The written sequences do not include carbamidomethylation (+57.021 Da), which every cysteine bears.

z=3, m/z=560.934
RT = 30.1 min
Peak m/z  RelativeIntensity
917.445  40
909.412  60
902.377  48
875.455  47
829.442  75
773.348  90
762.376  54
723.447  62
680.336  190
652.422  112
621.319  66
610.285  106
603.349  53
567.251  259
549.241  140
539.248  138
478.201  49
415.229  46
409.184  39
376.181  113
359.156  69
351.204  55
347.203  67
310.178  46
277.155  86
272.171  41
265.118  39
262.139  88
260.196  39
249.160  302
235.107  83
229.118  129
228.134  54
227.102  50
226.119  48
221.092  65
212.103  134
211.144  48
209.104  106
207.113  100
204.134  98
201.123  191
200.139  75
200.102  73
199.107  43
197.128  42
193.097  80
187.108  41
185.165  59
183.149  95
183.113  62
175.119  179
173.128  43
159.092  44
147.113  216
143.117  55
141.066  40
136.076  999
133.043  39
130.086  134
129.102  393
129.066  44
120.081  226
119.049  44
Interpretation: HAEASAIVEYAYNDK
ID confidence: very strong
Elemental formula: C74H109N19O26; Cleavages seen: 11 of 14; Protein's organism: Homo sapiens; Order taken from the database: H1-A2, E3-A4, S5-A6
Interpreted peaks: [(129.102, "y(1)-H2O"), (130.086, "y(1)-NH3"), (136.076, "Imm-Y"), (147.113, "y(1)"), (201.123, "VE-CO internal"), (207.113, "YA-CO internal"), (209.104, "b(2)"), (229.118, "VE internal"), (235.107, "YA internal"), (262.139, "y(2)"), (359.156, "y(3)-NH3"), (376.181, "y(3)"), (409.184, "b(4)"), (478.201, "b(5)-H2O"), (539.248, "y(4)"), (549.241, "b(6)-H2O"), (567.251, "b(6)"), (610.285, "y(5)"), (680.336, "b(7)"), (773.348, "y(6)"), (902.377, "y(7)")]

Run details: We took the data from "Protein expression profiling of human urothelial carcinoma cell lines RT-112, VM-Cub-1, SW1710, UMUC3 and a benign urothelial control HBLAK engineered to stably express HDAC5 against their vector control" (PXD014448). The sample analysed here came from Homo sapiens. Sample details: strain: UM-UC-3; material: cultured cells; genotype: HDAC5 overexpression (lentiviral); health: urothelial carcinoma; medium: DMEM GlutaMAX with 10% fetal calf serum. Digestion: trypsin. Fragmentation by HCD; spectra measured on Q Exactive.